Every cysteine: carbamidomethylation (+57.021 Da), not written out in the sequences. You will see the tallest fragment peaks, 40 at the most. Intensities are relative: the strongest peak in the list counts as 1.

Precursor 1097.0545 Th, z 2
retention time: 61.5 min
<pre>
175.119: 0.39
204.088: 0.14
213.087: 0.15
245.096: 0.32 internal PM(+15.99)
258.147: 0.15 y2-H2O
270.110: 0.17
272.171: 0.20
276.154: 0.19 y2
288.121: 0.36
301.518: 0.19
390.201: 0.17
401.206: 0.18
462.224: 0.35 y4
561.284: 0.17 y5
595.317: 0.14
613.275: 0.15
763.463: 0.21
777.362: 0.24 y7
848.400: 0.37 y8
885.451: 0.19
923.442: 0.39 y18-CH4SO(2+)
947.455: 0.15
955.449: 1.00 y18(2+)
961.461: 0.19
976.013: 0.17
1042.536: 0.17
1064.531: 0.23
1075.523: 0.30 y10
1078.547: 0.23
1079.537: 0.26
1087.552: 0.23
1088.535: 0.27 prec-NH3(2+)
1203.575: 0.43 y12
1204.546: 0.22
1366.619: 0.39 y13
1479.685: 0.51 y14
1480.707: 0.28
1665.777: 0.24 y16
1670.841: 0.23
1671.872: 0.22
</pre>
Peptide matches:
1. LGIPM(+15.99)SVLM(+31.99)GANIASEVADEK 0.75
2. LGIP(+15.99)MSVLM(+31.99)GANIASEVADEK 0.15
Taxon: Homo sapiens | Precursor neutral mass: 2192.094 Da

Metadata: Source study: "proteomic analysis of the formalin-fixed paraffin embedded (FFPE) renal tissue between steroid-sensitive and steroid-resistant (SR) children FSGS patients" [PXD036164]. This one is from Homo sapiens. Recorded for this sample: material: kidney biopsy, formalin-fixed paraffin-embedded; clinical group: focal segmental glomerulosclerosis (children). Digest: trypsin. Instrument: Q Exactive HF, HCD.